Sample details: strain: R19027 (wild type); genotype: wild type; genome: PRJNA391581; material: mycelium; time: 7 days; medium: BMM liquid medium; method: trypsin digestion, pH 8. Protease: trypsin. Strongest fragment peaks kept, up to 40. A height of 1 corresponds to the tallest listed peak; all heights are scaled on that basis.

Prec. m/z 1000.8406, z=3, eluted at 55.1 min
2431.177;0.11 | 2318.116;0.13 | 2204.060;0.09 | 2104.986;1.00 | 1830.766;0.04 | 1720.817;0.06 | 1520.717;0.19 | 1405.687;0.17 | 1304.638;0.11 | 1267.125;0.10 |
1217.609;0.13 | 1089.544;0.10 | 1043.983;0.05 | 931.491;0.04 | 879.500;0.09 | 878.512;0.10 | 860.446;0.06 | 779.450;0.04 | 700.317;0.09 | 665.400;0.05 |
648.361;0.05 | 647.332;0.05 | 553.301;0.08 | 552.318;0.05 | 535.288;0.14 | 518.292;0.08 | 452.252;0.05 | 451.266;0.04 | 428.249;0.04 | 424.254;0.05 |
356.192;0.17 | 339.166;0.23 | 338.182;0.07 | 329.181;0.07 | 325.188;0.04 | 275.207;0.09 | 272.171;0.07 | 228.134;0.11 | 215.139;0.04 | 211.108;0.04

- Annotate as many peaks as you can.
  275.21 (y2 +KK); 518.29 (y5 +GAD); 647.33 (y6 +E); 860.45 (y8 +NV); 931.49 (y9 +A); 1089.54 (y11 +GT); 1217.61 (y13 +GA); 1304.64 (y14 +S); 1405.69 (y15 +T); 1520.72 (y16 +D); 1720.82 (y18 +TV); 2104.99 (y22); 2204.06 (y23 +V); 2318.12 (y24 +N); 2431.18 (y25 +I); 228.13 (b2 +QV); 356.19 (b3 +Q); 1043.98 (y22-H2O^2); 211.11 (b2-NH3); 338.18 (b3-H2O); 339.17 (b3-NH3); 451.27 (b4-H2O); 452.25 (b4-NH3); 552.32 (b5-H2O); 553.30 (b5-NH3); 665.40 (b6-H2O); 878.51 (b8-H2O); 879.50 (b8-NH3); 215.14 (IT internal); 329.18 (TIN internal); 424.25 (INVP internal); 428.25 (TINV internal)

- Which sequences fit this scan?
  1. QVQITINVPEGTTVDTSGAGTANVEGADKK	0.99

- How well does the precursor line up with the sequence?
  Calculation gives m/z 1000.8422, hence an error of -1.6 ppm.